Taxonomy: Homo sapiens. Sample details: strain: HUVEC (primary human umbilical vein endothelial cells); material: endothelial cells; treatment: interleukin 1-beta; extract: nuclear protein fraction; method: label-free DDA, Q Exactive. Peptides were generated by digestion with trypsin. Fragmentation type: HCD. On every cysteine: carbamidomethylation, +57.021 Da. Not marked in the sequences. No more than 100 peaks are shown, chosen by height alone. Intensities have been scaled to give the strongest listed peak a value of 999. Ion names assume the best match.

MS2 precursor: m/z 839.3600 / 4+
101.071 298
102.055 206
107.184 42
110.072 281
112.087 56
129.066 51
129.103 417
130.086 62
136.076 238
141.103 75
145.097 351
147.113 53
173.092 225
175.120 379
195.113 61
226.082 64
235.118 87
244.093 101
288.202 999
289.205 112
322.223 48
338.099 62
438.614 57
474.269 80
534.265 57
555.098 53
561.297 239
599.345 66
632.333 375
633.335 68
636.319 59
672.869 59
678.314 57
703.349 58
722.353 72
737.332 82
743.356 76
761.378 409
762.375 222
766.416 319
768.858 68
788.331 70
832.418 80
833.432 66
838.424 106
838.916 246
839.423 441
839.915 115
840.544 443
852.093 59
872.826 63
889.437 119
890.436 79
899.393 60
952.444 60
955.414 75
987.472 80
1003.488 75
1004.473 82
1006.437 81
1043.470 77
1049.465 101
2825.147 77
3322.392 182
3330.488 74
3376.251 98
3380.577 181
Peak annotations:
y2: 288.202
y7: 761.378
y1: 175.120
y6: 632.333
imm(Q): 101.071
imm(H): 110.072
y5: 561.297
y7 isotope: 762.375
imm(E): 102.055
y9: 889.437
y2 isotope: 289.205
b10-H2O: 1049.465
y4: 474.269
y8: 832.418
y9 isotope: 890.436
y7-H2O: 743.356
y10: 1003.488
y6 isotope: 633.335
PHVAE internal: 534.265
imm(R-NH3): 112.087
Peptide call: (+42.01)-TAMSTPHVAEPAENEQDEQDENGAEASADLR
Conf.: 90%
Bond coverage: 9 of 30
From protein: Moesin (MSN, P26038)
Measured neutral mass: 3353.411 Da